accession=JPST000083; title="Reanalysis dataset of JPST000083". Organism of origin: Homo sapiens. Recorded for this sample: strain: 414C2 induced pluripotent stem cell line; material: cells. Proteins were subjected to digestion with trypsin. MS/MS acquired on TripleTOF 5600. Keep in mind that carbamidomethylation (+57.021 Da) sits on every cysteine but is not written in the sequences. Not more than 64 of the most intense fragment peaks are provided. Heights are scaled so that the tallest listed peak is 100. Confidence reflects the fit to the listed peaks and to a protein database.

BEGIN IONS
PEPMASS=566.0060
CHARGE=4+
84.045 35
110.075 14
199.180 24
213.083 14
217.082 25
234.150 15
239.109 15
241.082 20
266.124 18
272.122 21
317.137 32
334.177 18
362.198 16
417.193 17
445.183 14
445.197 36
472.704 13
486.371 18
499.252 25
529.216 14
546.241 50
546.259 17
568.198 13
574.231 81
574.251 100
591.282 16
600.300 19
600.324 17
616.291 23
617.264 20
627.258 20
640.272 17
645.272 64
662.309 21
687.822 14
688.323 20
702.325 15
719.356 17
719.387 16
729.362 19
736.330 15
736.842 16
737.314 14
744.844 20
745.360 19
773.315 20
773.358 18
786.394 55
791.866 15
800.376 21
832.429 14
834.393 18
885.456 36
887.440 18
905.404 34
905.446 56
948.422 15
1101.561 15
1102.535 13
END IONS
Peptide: RCQEAQNGSESEVWTHQSK, probability 99%
Mods: only the fixed ones | Molecular formula: C91H141N31O35S | Monoisotopic mass: 2259.9927 Da | Error: +1.0 ppm | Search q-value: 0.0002 | Protein match: Protein SGT1 homolog (SUGT1, Q9Y2Z0) | Location: 153-171 | Taxon: Homo sapiens | Order taken from the database: R1-C2, S9-E12, T15-H16, Q17-K19
Annotation: 574.231 is b4 | 645.272 is b5 | 786.394 is y6 | 546.241 is a4 | 885.456 is y7 | 445.197 is b3 | 84.045 is imm(E-H2O) | 317.137 is b2 | 627.258 is b5-H2O | 688.323 is y12++ isotope | 744.844 is y13++ | 600.300 is y5 | 362.198 is y3 | 736.330 is y13-NH3++ | 687.822 is y12++ | 472.704 is b8++